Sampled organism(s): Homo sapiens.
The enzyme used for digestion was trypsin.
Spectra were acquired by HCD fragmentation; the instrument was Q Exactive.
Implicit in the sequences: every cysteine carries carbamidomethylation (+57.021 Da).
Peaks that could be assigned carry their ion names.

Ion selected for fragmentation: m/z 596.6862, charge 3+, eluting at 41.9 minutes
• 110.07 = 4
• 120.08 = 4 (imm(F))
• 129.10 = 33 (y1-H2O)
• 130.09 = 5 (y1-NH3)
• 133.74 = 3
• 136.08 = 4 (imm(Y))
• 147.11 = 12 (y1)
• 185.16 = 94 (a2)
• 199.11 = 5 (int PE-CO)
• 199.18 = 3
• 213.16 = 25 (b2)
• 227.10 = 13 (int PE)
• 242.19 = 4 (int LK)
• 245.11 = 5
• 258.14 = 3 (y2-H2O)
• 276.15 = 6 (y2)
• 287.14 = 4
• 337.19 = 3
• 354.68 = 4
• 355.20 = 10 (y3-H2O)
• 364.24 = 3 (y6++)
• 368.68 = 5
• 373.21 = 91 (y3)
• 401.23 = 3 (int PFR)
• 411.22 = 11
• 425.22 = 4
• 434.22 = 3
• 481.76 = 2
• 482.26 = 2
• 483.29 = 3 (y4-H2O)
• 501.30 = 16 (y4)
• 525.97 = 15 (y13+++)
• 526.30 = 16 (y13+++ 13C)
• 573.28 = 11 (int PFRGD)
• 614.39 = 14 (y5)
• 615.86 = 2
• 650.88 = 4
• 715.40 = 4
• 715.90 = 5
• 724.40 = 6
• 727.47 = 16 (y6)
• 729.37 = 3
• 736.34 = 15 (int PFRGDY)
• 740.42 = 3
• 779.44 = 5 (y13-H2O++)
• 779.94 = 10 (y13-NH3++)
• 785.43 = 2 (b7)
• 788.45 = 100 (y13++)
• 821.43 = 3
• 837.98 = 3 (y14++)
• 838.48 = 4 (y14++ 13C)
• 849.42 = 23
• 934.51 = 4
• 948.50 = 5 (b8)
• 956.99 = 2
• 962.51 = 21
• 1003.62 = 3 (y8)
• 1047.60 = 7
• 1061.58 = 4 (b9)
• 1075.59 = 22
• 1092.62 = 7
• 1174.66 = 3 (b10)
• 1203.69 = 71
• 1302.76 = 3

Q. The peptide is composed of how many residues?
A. 15 residues in total.

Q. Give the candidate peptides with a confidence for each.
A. IVPFRGDYLLLKPEK (0.99)